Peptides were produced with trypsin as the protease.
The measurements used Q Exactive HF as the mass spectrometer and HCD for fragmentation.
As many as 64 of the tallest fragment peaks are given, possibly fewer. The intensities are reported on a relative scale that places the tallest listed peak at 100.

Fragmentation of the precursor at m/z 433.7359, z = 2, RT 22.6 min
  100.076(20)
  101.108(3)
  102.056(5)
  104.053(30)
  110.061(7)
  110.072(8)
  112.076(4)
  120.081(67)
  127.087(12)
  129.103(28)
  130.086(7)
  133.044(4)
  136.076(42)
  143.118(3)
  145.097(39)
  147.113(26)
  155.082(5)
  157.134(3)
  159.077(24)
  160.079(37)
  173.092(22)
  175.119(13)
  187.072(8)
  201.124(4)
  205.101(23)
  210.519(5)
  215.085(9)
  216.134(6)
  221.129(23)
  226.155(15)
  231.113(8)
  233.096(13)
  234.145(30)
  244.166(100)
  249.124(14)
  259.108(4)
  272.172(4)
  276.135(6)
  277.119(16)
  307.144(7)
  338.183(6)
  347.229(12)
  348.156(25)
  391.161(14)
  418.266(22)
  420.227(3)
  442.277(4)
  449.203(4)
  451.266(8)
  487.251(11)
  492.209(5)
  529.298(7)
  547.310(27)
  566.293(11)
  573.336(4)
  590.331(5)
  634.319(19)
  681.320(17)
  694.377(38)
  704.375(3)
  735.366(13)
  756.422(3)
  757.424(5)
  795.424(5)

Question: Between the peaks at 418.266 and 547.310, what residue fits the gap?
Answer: It works out to 129.044, which fits glutamate (E) (residue mass 129.043).

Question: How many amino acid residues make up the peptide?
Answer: The peptide is 8 residues long.

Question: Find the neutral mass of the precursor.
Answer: A neutral mass of 865.457 Da follows from (m/z − 1.00728) × 2.

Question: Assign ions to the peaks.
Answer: 147.113 is y1 +K, 234.145 is y2 +S, 347.229 is y3 +I, 418.266 is y4 +A, 547.310 is y5 +E, 694.377 is y6 +F, 795.424 is y7 +T, 173.092 is b2 +AT, 449.203 is b4 +FE, 129.103 is y1-H2O, 130.086 is y1-NH3, 216.134 is y2-H2O, 201.124 is y4-NH3++, 529.298 is y5-H2O, 155.082 is b2-H2O, 145.097 is a2, 348.156 is int. FEA, 101.108 is K immonium, 102.056 is E immonium, 120.081 is F immonium

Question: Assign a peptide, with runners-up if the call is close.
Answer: ATFEAISK (confident)

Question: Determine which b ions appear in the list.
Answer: b2 and b4.

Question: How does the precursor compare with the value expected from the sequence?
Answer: Computed m/z 433.7345, giving +3.1 ppm error.

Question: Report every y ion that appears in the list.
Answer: y1, y2, y3, y4, y5, y6 and y7.